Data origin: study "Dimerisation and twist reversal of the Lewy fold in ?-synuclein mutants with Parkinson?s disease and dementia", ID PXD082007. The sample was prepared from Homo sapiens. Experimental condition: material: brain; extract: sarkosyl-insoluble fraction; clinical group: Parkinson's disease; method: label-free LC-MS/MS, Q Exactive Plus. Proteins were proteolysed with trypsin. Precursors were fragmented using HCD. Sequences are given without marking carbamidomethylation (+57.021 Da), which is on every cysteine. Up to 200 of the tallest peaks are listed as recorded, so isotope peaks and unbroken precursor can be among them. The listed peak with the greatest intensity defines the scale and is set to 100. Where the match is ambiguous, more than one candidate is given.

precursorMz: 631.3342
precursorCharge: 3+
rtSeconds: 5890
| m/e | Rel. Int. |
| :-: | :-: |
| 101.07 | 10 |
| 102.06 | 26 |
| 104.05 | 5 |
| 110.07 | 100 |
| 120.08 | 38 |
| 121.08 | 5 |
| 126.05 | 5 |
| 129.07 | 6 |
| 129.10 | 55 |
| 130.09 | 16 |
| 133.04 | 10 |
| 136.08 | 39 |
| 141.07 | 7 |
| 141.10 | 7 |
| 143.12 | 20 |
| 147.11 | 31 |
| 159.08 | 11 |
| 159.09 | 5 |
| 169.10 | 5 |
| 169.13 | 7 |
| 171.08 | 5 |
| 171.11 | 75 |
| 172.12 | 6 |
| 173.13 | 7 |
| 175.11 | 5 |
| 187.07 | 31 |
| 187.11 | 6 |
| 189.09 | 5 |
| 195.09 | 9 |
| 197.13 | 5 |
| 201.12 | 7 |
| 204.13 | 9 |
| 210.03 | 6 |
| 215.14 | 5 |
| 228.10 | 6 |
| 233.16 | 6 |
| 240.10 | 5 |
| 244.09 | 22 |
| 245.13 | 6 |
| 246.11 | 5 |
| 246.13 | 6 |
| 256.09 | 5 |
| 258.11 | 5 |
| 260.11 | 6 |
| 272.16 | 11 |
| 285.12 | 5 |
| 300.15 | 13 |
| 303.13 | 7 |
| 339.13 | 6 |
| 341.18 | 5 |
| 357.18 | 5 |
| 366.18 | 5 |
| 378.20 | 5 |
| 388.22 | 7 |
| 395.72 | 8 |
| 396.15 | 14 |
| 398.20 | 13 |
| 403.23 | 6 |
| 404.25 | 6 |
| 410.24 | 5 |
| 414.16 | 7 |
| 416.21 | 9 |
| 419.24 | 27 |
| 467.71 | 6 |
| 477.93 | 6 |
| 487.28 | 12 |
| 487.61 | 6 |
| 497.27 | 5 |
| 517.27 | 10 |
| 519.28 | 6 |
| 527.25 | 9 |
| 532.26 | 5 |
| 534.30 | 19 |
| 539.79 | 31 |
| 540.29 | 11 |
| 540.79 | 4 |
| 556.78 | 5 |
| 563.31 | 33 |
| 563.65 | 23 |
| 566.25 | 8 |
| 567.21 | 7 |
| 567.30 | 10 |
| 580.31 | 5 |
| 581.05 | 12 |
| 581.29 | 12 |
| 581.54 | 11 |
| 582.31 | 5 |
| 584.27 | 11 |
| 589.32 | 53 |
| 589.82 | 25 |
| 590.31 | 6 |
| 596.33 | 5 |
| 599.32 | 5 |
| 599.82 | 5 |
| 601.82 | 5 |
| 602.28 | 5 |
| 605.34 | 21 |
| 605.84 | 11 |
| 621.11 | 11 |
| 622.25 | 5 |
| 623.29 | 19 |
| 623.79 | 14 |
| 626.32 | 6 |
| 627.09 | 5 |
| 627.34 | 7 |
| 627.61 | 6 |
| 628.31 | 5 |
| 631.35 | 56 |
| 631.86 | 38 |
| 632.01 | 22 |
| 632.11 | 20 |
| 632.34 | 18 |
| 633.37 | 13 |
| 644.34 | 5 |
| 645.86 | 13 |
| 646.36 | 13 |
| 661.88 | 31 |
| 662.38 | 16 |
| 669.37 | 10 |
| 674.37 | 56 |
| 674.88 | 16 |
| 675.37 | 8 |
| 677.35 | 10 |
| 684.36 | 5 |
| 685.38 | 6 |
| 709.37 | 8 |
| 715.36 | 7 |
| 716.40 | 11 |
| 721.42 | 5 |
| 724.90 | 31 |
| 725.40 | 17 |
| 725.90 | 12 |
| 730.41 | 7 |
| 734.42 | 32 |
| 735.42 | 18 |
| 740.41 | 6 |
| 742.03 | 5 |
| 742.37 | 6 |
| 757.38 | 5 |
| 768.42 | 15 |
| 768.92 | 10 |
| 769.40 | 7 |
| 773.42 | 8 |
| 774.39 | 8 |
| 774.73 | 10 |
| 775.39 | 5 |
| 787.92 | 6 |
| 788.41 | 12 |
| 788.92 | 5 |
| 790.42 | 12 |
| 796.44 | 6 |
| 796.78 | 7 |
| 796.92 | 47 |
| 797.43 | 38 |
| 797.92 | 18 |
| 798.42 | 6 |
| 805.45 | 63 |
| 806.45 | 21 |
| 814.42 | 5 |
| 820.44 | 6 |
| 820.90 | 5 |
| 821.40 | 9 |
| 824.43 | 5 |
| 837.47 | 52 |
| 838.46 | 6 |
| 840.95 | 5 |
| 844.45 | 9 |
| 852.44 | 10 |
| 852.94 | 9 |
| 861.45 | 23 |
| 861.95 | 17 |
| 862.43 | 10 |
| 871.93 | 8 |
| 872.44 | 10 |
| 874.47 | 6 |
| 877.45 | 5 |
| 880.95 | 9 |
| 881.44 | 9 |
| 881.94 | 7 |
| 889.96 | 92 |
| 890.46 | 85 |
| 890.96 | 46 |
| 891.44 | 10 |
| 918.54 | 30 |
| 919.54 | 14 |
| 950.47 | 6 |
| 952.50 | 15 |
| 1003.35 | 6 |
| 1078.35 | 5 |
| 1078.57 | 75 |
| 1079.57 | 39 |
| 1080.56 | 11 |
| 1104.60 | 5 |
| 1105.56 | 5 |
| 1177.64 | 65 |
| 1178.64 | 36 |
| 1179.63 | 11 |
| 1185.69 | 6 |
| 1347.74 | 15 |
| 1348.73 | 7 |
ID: IGEGSTGIVCIATVRSSGK
ID confidence: 99%
Other candidates: none found
Chemical formula: C78H138N24O28S
Calculated monoisotopic mass: 1890.9833 Da
Precursor mass error: -1.3 ppm
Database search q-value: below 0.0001
Protein's organism: Homo sapiens
Order not shown by the fragments: R15-S17
Assignments:
ion	m/z
y1	147.11
y2	204.13
y5	534.30
y6	633.37
y7	734.42
y8	805.45
y8^2	403.23
y9	918.54
y10	1078.57
y10^2	539.79
y11	1177.64
y11^2	589.32
y12^2	645.86
y13	1347.74
y13^2	674.37
y14^2	724.90
y15^2	768.42
y16^2	796.92
y17^2	861.45
y18^2	889.96
b2	171.11
b3	300.15
b4	357.18
b7	602.28
b8	715.36
y1-H2O	129.10
y1-NH3	130.09
y2-NH3	187.11
y5-NH3	517.27
y16-H2O^2	787.92
y17-H2O^2	852.44
y18-H2O^2	880.95
b6-H2O	527.25
b7-H2O	584.27
a2	143.12
a3	272.16
int TG-H2O	141.07
int TG	159.08
int ST-H2O	171.08
int TV-CO	173.13
int GE	187.07
int ST	189.09
int TV	201.12
int GEG	244.09
int VC	260.11
int GSTG	303.13
E immonium	102.06
C(cam) immonium	133.04
b2 iso1	172.12
y10^2 iso1	540.29
y10^2 iso2	540.79
y11^2 iso1	589.82
y12^2 iso1	646.36
y13^2 iso1	674.88
y13^2 iso2	675.37
y14^2 iso1	725.40
y7 iso1	735.42
y15^2 iso1	768.92
y16^2 iso1	797.43
y16^2 iso2	797.92
y8 iso1	806.45
y17-H2O^2 iso1	852.94
y17^2 iso1	861.95
y18-H2O^2 iso1	881.44
y18-H2O^2 iso2	881.94
y18^2 iso1	890.46
y18^2 iso2	890.96
y9 iso1	919.54
y10 iso1	1079.57
y11 iso1	1178.64